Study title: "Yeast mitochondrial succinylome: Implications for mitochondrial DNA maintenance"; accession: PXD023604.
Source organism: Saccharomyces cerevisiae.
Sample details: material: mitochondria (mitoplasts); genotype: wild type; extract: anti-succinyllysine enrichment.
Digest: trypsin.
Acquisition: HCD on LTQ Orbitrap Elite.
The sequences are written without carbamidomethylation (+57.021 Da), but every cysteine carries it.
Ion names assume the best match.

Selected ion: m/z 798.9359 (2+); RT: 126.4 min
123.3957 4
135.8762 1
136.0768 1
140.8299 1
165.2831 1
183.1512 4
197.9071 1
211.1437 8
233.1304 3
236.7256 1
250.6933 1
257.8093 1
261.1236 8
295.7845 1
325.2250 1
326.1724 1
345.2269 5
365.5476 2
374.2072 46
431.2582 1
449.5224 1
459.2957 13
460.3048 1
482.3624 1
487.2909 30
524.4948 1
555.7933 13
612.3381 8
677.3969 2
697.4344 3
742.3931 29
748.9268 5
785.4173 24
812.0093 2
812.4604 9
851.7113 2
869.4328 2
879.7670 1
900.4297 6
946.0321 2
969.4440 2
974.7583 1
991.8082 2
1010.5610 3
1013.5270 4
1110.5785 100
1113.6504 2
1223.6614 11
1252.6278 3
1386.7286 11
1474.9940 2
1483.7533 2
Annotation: 345.2269: y3 | 785.4173: y6 | 1013.5270: y8 | 1110.5785: y9 | 555.7933: y9++ | 1223.6614: y10 | 612.3381: y10++ | 1386.7286: y11 | 742.3931: y12++ | 211.1437: b2 | 374.2072: b3 | 487.2909: b4 | 697.4344: b6 | 812.4604: b7 | 183.1512: a2 | 459.2957: a4 | 233.1304: int(PY-CO) | 261.1236: int(PY) | 326.1724: int(PK(succ)) | 136.0768: imm. Y
Sequence: IPYLPLDPK(succ)DIGR
Match probability: 0.99
PTMs: succinylation on K9
Calculated monoisotopic mass: 1595.8559 Da
Intensity explained: 84%
Cleavages seen: 8 of 12
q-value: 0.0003
Stretches of unproven order: P8-D10, I11-R13